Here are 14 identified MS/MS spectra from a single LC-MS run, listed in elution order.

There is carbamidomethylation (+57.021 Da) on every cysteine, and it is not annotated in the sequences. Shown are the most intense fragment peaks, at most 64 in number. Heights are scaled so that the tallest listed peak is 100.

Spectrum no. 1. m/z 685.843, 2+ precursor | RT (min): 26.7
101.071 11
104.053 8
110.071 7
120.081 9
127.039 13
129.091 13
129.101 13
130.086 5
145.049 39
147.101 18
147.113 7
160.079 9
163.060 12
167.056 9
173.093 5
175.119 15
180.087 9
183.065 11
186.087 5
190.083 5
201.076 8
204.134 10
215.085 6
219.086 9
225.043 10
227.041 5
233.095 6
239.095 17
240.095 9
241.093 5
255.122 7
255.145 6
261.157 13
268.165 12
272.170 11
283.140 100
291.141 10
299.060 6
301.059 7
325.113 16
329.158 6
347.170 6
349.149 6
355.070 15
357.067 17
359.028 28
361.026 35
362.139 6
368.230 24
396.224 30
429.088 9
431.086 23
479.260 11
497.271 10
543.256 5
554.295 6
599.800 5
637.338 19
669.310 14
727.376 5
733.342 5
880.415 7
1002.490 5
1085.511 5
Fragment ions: 101.071 is imm. Q, 104.053 is imm. M, 110.071 is imm. H, 129.101 is y1-H2O, 130.086 is y1-NH3, 147.113 is y1, 173.093 is b2, 204.134 is y2, 261.157 is y3, 268.165 is b3-H2O, 543.256 is y10^2, 599.800 is y11^2, 1085.511 is y10
Assignment: ATLADHEQMLGGK, probability 0.90
From protein: Uncharacterized protein (CHLRE_04g225200v5, A0A2K3DUK2) | Stretches of unproven order: A1-T2, A4-L10

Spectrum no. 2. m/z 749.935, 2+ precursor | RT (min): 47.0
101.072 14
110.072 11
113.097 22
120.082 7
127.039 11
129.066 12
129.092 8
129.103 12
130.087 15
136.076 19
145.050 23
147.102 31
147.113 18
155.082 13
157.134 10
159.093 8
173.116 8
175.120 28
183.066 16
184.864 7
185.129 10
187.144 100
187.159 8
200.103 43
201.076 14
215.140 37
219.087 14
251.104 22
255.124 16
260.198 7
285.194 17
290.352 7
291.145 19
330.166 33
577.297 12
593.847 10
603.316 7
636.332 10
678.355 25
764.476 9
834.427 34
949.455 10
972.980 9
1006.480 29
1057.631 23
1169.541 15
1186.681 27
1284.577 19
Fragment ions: 101.072 is a2, 129.066 is b2, 129.103 is y1-H2O, 130.087 is y1-NH3, 147.113 is y1, 200.103 is b3, 260.198 is y2, 593.847 is y10^2, 1057.631 is y9, 1186.681 is y10
Assignment: GAAIETQTRPLTIK, probability 0.90
From protein: Uncharacterized protein (CHLRE_01g025400v5, A0A2K3E6E5) | Stretches of unproven order: G1-A2, T6-T12

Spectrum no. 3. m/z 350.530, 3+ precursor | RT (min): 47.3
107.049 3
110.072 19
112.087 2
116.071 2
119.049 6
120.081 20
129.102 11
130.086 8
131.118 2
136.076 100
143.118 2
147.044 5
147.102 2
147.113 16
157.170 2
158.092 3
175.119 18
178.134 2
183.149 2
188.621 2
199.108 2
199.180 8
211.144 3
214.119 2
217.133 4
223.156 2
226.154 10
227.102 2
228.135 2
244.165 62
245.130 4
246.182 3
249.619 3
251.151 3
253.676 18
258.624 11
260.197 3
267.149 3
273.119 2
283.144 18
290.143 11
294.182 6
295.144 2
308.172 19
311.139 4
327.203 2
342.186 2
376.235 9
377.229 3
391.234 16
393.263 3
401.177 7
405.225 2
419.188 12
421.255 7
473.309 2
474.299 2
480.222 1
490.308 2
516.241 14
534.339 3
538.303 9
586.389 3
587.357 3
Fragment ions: 110.072 is imm. H, 112.087 is imm. R-NH3, 143.118 is a2, 158.092 is y1-NH3, 175.119 is y1, 249.619 is y4-H2O^2, 258.624 is y4^2, 273.119 is y2-NH3, 290.143 is y2, 308.172 is b3, 393.263 is a4, 401.177 is y3-H2O, 419.188 is y3, 421.255 is b4, 516.241 is y4, 534.339 is b5
Assignment: GLHLLPEDR, probability 0.99
Stretches of unproven order: G1-H3

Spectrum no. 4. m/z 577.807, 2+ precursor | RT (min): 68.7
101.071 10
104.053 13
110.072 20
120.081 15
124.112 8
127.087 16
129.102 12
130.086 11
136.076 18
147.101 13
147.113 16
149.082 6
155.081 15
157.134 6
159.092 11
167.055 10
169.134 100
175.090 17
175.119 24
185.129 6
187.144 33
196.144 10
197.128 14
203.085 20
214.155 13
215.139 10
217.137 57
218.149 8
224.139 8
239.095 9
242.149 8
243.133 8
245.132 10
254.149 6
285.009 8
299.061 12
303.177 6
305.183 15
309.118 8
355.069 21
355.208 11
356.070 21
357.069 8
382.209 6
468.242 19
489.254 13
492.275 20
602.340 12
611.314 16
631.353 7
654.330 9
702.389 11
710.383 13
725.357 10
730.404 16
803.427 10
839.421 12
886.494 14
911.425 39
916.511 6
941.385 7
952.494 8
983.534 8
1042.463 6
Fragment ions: 101.071 is imm. Q, 159.092 is imm. W, 175.119 is y1, 303.177 is y3, 309.118 is b4-NH3, 489.254 is y4, 492.275 is y9^2, 602.340 is y5, 730.404 is y6, 886.494 is y8, 983.534 is y9
Assignment: GNPGVQLWGAR, probability 0.90
From protein: Uncharacterized protein (CHLRE_09g400312v5, A0A2K3DCV1) | Stretches of unproven order: G1-N2, G4-V5, G9-A10
Probable second peptide in the scan: LMGEAWYSAK (2+), giving 147.113 is y1, 218.149 is y2, 245.132 is b2, 305.183 is y3, 468.242 is y4, 725.357 is y6, 911.425 is y8, 1042.463 is y9

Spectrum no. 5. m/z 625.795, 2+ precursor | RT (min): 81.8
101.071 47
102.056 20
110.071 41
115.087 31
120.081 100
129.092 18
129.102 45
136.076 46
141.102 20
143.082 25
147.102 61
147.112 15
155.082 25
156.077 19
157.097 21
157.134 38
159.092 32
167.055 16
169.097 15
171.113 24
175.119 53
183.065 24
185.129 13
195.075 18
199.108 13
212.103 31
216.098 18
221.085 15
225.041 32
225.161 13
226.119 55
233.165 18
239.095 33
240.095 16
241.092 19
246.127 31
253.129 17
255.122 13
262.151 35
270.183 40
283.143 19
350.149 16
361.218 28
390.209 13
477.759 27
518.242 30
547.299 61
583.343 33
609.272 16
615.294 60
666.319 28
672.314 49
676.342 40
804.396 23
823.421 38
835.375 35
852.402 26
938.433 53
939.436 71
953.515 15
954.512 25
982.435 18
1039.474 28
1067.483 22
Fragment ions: 102.056 is imm. E, 120.081 is imm. F, 159.092 is imm. W, 175.119 is y1, 195.075 is b2-NH3, 212.103 is b2, 262.151 is y2, 361.218 is y3, 547.299 is y4, 676.342 is y5, 938.433 is y7
Assignment: NPTDFEWVSR, probability 0.99
From protein: Uncharacterized protein (CHLRE_09g392282v5, A0A2K3DE97) | Stretches of unproven order: N1-P2, D4-F5

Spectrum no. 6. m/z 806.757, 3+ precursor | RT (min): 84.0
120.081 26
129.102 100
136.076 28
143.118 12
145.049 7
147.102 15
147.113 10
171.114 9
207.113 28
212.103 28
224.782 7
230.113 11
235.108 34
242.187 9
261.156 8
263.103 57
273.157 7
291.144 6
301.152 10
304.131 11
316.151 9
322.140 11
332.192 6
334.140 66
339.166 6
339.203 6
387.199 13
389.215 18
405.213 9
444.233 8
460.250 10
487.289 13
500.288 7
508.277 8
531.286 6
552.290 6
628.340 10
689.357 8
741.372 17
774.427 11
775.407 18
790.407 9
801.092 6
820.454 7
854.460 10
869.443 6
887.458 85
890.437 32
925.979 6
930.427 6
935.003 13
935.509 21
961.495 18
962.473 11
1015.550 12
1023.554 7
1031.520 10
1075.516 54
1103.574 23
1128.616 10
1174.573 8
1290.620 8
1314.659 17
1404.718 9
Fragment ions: 129.102 is y1-H2O, 136.076 is imm. Y, 147.113 is y1, 207.113 is a2, 212.103 is internal SAA-H2O, 230.113 is internal SAA, 235.108 is b2, 261.156 is y3, 301.152 is internal SAAA, 304.131 is b3-H2O, 316.151 is internal SLD, 322.140 is b3, 332.192 is y4, 387.199 is y10-NH3^2, 389.215 is y5, 444.233 is y11^2, 460.250 is y6, 508.277 is y12^2, 531.286 is y7, 689.357 is y9, 790.407 is y10, 801.092 is parent-NH3^3, 820.454 is y18-NH3^2, 869.443 is y11-H2O, 887.458 is y11, 890.437 is b8, 935.003 is y20^2, 935.509 is y20^2 iso1, 1015.550 is y12, 1290.620 is b12
Assignment: YASLDPDKDTLALKPTSAAAGAGGK, probability 0.99
From protein: WW domain-containing protein (CHLRE_10g421950v5, A0A2K3D995) | Stretches of unproven order: Y1-A2, L4-D5, P6-K8, D9-A12, S17-A18

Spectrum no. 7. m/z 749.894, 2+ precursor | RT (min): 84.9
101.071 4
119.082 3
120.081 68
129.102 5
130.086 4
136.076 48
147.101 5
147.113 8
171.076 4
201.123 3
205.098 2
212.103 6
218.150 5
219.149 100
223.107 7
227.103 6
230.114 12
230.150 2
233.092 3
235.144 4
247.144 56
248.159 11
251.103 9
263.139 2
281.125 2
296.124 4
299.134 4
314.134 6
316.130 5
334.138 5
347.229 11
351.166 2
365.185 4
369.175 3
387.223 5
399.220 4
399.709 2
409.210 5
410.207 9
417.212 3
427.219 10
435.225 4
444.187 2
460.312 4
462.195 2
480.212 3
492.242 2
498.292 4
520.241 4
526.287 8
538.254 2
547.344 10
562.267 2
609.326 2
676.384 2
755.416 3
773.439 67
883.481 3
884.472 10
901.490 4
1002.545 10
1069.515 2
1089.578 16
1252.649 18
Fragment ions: 101.071 is imm. Q, 120.081 is imm. F, 129.102 is y1-H2O, 130.086 is y1-NH3, 136.076 is imm. Y, 147.113 is y1, 201.123 is internal SI, 212.103 is internal TQ-H2O, 219.149 is a2, 223.107 is internal YS-CO, 227.103 is internal PE, 230.114 is internal TQ, 230.150 is y2-H2O, 233.092 is internal YS-H2O, 235.144 is internal VY-CO, 247.144 is b2, 248.159 is y2, 251.103 is internal YS, 263.139 is internal VY, 296.124 is internal PES-H2O, 314.134 is internal PES, 347.229 is y3, 387.223 is y7^2, 410.207 is b3, 427.219 is internal PESI, 460.312 is y4, 480.212 is internal YSTQ, 526.287 is internal PESIV, 547.344 is y5, 676.384 is y6, 773.439 is y7, 883.481 is y8-H2O, 884.472 is y8-NH3, 901.490 is y8, 1002.545 is y9, 1089.578 is y10, 1252.649 is y11
Assignment: FVYSTQPESIVTK, probability 0.99
From protein: Uncharacterized protein (CHLRE_09g392282v5, A0A2K3DE97) | Stretches of unproven order: F1-V2

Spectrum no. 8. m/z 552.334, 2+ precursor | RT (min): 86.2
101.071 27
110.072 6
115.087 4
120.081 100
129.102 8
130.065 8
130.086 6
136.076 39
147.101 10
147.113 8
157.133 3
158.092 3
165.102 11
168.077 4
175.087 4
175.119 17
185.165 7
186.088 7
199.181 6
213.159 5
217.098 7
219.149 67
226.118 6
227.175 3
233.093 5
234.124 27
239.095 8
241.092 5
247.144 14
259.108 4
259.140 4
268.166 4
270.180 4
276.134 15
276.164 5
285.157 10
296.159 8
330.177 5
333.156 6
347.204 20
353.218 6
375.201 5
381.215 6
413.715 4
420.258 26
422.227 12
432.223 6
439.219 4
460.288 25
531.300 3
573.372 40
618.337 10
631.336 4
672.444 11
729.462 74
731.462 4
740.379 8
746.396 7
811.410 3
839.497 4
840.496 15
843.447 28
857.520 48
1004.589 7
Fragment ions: 101.071 is imm. Q, 120.081 is imm. F, 158.092 is y1-NH3, 175.119 is y1, 185.165 is internal VI-CO, 186.088 is internal QG, 199.181 is internal IL-CO, 213.159 is internal VI, 219.149 is a2, 227.175 is internal IL, 247.144 is b2, 259.140 is y2-NH3, 270.180 is internal GVI, 276.134 is internal FQ, 276.164 is y2, 285.157 is internal QGV, 330.177 is y3-NH3, 333.156 is internal FQG, 347.204 is y3, 375.201 is b3, 420.258 is y8-H2O^2, 432.223 is b4, 460.288 is y4, 573.372 is y5, 672.444 is y6, 729.462 is y7, 840.496 is y8-NH3, 857.520 is y8, 1004.589 is y9
Assignment: VFQGVILATR, probability 0.99
Stretches of unproven order: none

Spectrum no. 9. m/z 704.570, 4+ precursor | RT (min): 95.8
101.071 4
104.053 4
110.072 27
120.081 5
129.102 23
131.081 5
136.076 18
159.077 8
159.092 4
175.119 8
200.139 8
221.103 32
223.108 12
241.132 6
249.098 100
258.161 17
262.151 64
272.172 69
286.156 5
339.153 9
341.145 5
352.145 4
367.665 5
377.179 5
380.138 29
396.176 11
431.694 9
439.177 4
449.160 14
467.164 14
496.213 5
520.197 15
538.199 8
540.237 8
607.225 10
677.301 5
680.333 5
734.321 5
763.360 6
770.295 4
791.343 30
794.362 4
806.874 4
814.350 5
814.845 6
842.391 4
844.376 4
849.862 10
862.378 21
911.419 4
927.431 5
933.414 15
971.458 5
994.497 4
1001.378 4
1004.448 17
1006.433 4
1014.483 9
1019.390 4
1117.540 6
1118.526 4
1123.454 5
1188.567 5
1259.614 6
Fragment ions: 101.071 is imm. Q, 104.053 is imm. M, 110.072 is imm. H, 131.081 is internal SA-CO, 136.076 is imm. Y, 159.077 is internal SA, 175.119 is y1, 221.103 is a2, 249.098 is b2, 262.151 is y2, 339.153 is y5^2, 352.145 is a3, 367.665 is y6^2, 377.179 is y3, 380.138 is b3, 396.176 is y7^2, 431.694 is y8^2, 439.177 is a4, 449.160 is b4-H2O, 467.164 is b4, 520.197 is b5-H2O, 540.237 is y4, 607.225 is b6-H2O, 677.301 is y5, 734.321 is y6, 763.360 is y15^2, 770.295 is b7-H2O, 791.343 is y7, 806.874 is y16^2, 814.350 is b16^2, 814.845 is b16^2 iso1, 842.391 is y17^2, 844.376 is y8-H2O, 849.862 is b17^2, 862.378 is y8, 933.414 is y9, 1001.378 is b10-H2O, 1004.448 is y10, 1014.483 is y21^2, 1019.390 is b10, 1117.540 is y11, 1188.567 is y12, 1259.614 is y13
Assignment: (-17.03)-QHMSASYSSGLASHEAALAAAGGHYDSR, probability 0.99
From protein: Uncharacterized protein (CHLRE_12g531800v5, A8IVW2) | Stretches of unproven order: Q1-H2, A5-Y7, S8-G10, H14-E15

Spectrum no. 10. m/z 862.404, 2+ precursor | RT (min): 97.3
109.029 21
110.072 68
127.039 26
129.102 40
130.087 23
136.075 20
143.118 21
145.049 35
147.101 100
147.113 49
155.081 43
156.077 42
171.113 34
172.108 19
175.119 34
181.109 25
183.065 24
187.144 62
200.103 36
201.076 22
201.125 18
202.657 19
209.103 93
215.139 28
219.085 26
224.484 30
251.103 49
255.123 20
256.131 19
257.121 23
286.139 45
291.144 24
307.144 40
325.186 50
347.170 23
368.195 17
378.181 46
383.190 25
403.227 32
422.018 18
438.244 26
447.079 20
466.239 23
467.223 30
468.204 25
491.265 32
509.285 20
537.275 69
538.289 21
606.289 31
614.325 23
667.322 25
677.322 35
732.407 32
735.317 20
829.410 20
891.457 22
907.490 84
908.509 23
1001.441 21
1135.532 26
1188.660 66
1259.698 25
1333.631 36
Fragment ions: 129.102 is y1-H2O, 130.087 is y1-NH3, 147.113 is y1, 172.108 is a2, 200.103 is b2, 257.121 is b3, 286.139 is internal GLD, 307.144 is y2, 378.181 is y3, 467.223 is b5-H2O, 468.204 is b5-NH3, 491.265 is y4, 606.289 is y5, 677.322 is y6, 891.457 is y8
Assignment: QAGLDSTCTLADIACK, probability 0.99
From protein: Uncharacterized protein (CHLRE_16g648950v5, A0A2K3CSR5) | Stretches of unproven order: Q1-A2, L4-C8, T9-L10

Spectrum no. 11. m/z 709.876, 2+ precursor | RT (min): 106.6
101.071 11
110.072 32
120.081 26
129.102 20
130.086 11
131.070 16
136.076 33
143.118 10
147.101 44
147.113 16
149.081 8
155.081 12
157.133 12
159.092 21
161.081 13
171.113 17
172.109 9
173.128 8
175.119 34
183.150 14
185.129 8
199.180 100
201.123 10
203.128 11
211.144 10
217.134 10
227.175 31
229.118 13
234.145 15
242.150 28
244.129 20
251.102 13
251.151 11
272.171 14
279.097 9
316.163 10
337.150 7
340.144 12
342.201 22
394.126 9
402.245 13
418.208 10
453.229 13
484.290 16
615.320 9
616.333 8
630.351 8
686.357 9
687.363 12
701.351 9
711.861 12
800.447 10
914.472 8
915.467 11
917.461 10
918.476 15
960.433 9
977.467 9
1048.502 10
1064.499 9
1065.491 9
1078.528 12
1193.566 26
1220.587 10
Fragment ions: 110.072 is imm. H, 129.102 is y1-H2O, 130.086 is y1-NH3, 136.076 is imm. Y, 147.113 is y1, 199.180 is a2, 227.175 is b2, 234.145 is y2, 340.144 is internal AMH, 342.201 is b3, 394.126 is internal DYD, 453.229 is internal IAMH, 484.290 is y4, 615.320 is y5, 686.357 is y6, 701.351 is parent-NH3^2, 914.472 is y8, 917.461 is b8-H2O
Assignment: LLDYDIAMHISK, probability 0.99
Stretches of unproven order: D5-I6, H9-I10

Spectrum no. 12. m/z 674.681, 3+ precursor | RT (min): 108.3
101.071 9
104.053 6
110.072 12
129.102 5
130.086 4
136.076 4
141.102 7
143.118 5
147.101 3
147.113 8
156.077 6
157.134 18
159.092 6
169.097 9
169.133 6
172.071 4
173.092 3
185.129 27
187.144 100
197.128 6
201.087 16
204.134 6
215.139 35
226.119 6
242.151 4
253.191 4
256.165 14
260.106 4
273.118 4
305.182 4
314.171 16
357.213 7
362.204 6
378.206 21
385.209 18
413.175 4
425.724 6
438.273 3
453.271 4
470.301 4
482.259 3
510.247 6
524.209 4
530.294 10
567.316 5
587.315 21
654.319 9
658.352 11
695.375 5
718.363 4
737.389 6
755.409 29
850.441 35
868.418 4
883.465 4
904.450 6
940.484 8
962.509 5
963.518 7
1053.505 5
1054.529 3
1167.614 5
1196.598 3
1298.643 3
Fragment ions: 104.053 is imm. M, 110.072 is imm. H, 129.102 is y1-H2O, 130.086 is y1-NH3, 141.102 is internal AP-CO, 147.113 is y1, 157.134 is internal AI-CO, 169.097 is internal AP, 173.092 is y4-NH3^2, 185.129 is internal AI, 187.144 is a2, 197.128 is b2-H2O, 204.134 is y2, 215.139 is b2, 226.119 is internal GAP, 242.151 is internal GAI, 260.106 is internal MGA, 305.182 is y3, 362.204 is y4, 378.206 is y9^2, 530.294 is y6, 658.352 is y8, 718.363 is b15^2, 737.389 is y9-H2O, 755.409 is y9, 883.465 is y11, 904.450 is y20^2, 940.484 is y12, 1167.614 is y14, 1196.598 is b12, 1298.643 is y15
Assignment: TLMGAIHMNLGGAPAGPAGTGK, probability 0.99
Stretches of unproven order: T1-L2, M3-H7, N9-L10, P17-A18

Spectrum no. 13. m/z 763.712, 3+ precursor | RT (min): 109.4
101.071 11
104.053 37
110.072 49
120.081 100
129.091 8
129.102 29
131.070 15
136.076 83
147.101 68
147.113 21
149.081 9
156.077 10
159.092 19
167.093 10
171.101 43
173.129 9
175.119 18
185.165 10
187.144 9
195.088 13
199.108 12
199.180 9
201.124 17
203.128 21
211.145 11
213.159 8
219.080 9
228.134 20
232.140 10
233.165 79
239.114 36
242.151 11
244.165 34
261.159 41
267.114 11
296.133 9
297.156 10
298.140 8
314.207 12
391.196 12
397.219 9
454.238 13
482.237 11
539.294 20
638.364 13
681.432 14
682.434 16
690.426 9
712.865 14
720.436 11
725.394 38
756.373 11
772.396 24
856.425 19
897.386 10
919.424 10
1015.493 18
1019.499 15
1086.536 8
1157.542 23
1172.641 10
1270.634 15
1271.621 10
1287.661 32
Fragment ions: 101.071 is imm. Q, 104.053 is imm. M, 110.072 is imm. H, 120.081 is imm. F, 129.102 is y1-H2O, 136.076 is imm. Y, 147.113 is y1, 167.093 is internal GH-CO, 173.129 is internal VT-CO, 195.088 is internal GH, 201.124 is internal VT, 219.080 is internal MS, 228.134 is internal LN, 233.165 is a2, 244.165 is y2, 261.159 is b2, 296.133 is internal TGH, 539.294 is y5, 638.364 is y6, 725.394 is y7, 1019.499 is y9, 1157.542 is b10, 1270.634 is b11
Assignment: FLLNMQHSEGIYMSVTGHPK, probability 0.90
From protein: Uncharacterized protein (CHLRE_07g321400v5, A0A2K3DJ22) | Stretches of unproven order: F1-L2, L3-G10, Y12-M13, T16-H18

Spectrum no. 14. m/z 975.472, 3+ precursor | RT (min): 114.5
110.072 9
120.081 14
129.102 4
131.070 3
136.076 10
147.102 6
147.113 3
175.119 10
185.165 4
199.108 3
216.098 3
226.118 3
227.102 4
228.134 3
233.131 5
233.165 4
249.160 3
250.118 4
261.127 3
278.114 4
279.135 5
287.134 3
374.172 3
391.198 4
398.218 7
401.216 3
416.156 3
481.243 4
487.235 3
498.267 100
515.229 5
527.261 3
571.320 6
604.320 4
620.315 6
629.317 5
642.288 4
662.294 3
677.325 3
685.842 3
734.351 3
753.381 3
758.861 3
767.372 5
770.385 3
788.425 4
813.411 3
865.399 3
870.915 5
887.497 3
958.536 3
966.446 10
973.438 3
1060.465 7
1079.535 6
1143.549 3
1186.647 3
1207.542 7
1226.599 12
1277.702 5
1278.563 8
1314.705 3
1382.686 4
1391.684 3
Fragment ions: 110.072 is imm. H, 120.081 is imm. F, 136.076 is imm. Y, 175.119 is y1, 199.108 is internal PE-CO, 227.102 is internal PE, 228.134 is internal IN, 233.165 is a2, 250.118 is internal NY-CO, 278.114 is internal NY, 287.134 is y2-NH3, 374.172 is internal PEF, 391.198 is internal INY, 398.218 is b3, 401.216 is y3, 481.243 is y4-NH3, 498.267 is y4, 527.261 is b4, 642.288 is b5, 677.325 is b11-NH3^2, 685.842 is b11^2, 758.861 is b12-NH3^2, 767.372 is b12^2, 770.385 is b6, 813.411 is y7, 973.438 is y8, 1060.465 is y9, 1143.549 is b9, 1207.542 is y10
Assignment: FLHEDKPEFINYIAFSCTVDPPER, probability 0.99
From protein: Uncharacterized protein (CHLRE_02g142126v5, A8JDK1) | Stretches of unproven order: F1-H3, P7-F9, I10-N11, I13-A14, T18-D20, P22-E23

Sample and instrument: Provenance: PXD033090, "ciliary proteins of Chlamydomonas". Biological source: Chlamydomonas reinhardtii. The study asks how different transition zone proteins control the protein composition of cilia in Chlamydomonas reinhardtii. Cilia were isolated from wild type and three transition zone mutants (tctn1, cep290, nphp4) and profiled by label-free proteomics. The sample: strain: 21gr (CC-1690, mt+); genotype: wild type; material: cilia. Digested with trypsin. Instrument: Q Exactive HF; fragmentation: HCD.